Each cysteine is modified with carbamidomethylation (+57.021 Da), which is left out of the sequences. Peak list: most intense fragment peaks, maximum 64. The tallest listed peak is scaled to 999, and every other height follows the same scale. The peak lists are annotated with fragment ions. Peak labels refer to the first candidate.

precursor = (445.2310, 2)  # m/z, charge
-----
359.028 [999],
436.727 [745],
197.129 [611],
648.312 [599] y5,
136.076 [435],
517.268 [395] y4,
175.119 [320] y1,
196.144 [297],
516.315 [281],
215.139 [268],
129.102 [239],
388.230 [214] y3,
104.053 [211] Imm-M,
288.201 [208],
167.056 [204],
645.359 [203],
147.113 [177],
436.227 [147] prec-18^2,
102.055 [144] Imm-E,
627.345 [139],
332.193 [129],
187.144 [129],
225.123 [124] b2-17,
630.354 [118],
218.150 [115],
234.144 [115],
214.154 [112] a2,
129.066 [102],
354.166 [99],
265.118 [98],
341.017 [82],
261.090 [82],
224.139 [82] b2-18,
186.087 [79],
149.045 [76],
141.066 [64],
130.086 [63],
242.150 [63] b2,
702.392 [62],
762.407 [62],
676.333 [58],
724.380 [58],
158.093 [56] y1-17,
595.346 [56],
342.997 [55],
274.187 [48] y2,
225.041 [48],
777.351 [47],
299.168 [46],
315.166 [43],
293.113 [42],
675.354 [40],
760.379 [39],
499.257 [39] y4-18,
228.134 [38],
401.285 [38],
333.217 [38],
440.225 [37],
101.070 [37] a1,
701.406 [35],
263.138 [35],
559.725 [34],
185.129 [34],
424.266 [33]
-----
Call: QLMENVR [99%]
Monoisotopic mass: 888.4487 Da | Precursor mass error: -1.4 ppm | Intensity explained: 27% | Bond coverage: 5 of 6 | Neutral mass: 888.447 Da

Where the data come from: Species sampled: Drosophila melanogaster. The peptides come from proteins digested with trypsin. Instrument of acquisition: Q Exactive.